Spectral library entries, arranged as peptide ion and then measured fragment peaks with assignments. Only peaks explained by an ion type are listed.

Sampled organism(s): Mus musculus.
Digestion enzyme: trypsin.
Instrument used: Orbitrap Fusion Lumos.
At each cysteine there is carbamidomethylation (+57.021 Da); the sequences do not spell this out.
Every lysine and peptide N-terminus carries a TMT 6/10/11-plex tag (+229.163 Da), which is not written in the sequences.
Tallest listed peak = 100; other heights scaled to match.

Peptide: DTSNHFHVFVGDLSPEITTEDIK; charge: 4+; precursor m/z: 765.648
110.071 32 H immonium
157.097 8 internal VG
185.092 16 internal SP
199.107 22 internal PE-CO
227.102 54 internal PE
230.170 40 intact tag
345.197 13 b1
376.275 100 y1
489.359 63 y2
604.386 50 y3
647.319 22 b4
715.417 10 y4-H2O
727.353 10 b11-NH3++
733.429 32 y4
756.382 9 a5
784.378 54 b5
834.477 30 y5
884.432 13 b14-H2O++
903.451 10 a6
931.447 34 b6
935.524 20 y6
1040.510 29 a7
1068.504 76 b7
1139.577 12 a8
1167.574 48 b8
1314.642 43 b9
1413.711 14 b10
1585.759 50 b12
1785.872 9 b14
Reliability: confident, 99%

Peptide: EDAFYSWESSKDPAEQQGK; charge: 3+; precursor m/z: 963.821
136.075 7 Y immonium
159.091 6 W immonium
230.169 100 intact tag
331.217 12 a1
359.212 17 b1
376.275 16 y1
433.296 25 y2
474.238 68 b2
517.281 10 a3
545.276 39 b3
561.355 18 y3
647.354 10 internal SSKD
664.349 18 a4
672.387 9 y4-NH3
689.413 18 y4
692.344 33 b4
816.955 6 y11++
818.456 10 y5
855.407 23 b5
924.426 8 b6-H2O
942.436 15 b6
969.520 6 y7-NH3
986.544 93 y7
1101.573 9 y8
1128.515 7 b7
1229.572 7 a8
1257.565 8 b8
1903.910 47 b12
2071.999 6 b14
2416.222 6 y17
Reliability: confident, 99%

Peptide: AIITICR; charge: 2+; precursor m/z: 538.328
133.042 19 C(cam) immonium
158.092 14 y1-NH3
175.118 63 y1
230.169 98 intact tag
273.211 33 a1
274.121 10 internal IC
301.206 67 b1
318.122 61 y2-NH3
335.149 18 y2
414.290 78 b2
431.205 12 y3-NH3
527.374 66 b3
549.279 18 y4
610.411 37 b4-H2O
628.421 100 b4
662.363 31 y5
723.495 18 b5-H2O
741.505 23 b5
775.449 39 y6
Reliability: confident, 99%